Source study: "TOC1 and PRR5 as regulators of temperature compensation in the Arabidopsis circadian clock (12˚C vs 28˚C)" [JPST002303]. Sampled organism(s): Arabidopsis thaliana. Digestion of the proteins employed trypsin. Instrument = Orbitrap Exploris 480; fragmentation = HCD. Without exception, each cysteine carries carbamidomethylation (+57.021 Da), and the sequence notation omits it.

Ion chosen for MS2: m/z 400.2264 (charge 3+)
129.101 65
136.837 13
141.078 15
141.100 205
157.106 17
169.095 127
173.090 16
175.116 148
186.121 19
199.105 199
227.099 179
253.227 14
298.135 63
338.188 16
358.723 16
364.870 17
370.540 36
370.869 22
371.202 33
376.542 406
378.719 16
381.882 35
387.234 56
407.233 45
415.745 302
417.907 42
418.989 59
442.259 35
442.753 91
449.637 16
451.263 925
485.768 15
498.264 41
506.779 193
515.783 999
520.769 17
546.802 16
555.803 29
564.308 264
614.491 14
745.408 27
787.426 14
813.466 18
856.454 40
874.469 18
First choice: APEAGGGKLSRR
Estimated confidence: 99%
Theoretical neutral mass: 1197.6578 Da; Error: -0.4 ppm; Matched intensity: 87%; Bond coverage: 7 of 11; Order not shown by the fragments: G7-R11
Ion assignments: 141.100 a2; 157.106 y1-H2O; 169.095 b2; 175.116 y1; 186.121 internal-GK; 199.105 internal-PE-CO; 227.099 internal-PE; 298.135 b3; 358.723 y6²⁺; 376.542 y11³⁺; 378.719 y7-NH3²⁺; 387.234 y7²⁺; 407.233 y8-NH3²⁺; 415.745 y8²⁺; 442.259 y9-H2O²⁺; 442.753 y9-NH3²⁺; 451.263 y9²⁺; 506.779 y10-H2O²⁺; 515.783 y10²⁺; 564.308 y11²⁺